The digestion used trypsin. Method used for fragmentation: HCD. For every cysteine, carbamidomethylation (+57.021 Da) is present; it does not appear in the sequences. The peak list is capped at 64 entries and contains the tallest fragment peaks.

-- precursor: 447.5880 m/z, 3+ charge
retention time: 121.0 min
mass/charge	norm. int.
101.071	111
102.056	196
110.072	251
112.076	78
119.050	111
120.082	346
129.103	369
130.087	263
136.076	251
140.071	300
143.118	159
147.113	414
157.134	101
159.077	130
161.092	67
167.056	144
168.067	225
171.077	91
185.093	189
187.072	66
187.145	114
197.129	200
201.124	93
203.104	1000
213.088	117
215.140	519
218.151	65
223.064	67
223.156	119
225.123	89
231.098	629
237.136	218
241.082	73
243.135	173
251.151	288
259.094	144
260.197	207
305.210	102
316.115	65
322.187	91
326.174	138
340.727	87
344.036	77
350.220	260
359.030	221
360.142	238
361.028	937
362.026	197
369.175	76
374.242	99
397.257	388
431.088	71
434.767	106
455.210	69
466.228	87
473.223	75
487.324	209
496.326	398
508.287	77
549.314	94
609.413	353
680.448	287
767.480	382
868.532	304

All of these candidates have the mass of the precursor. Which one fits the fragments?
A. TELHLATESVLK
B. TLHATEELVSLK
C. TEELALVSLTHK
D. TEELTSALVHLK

(D)
Looking at matched b and y ions, we get 3 for A, 3 for B, 6 for C and 14 for D.

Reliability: firm
Marked peaks: immonium E (102.056), immonium H (110.072), y1-H2O (129.103), y1-NH3 (130.087), y1 (147.113), int SA (159.077), int LT-CO (187.145), int LT-H2O (197.129), a2 (203.104), b2-H2O (213.088), int LT (215.140), int HL-CO (223.156), int EL-H2O (225.123), b2 (231.098), int VH (237.136), int EE-H2O (241.082), int EL (243.135), int HL (251.151), int EE (259.094), y2 (260.197), y5 2+ (305.210), y6 2+ (340.727), int LVH (350.220), b3 (360.142), y3 (397.257), y8 2+ (434.767), b4-H2O (455.210), b4 (473.223), y4 (496.326), y5 (609.413), y6 (680.448), y7 (767.480), y8 (868.532)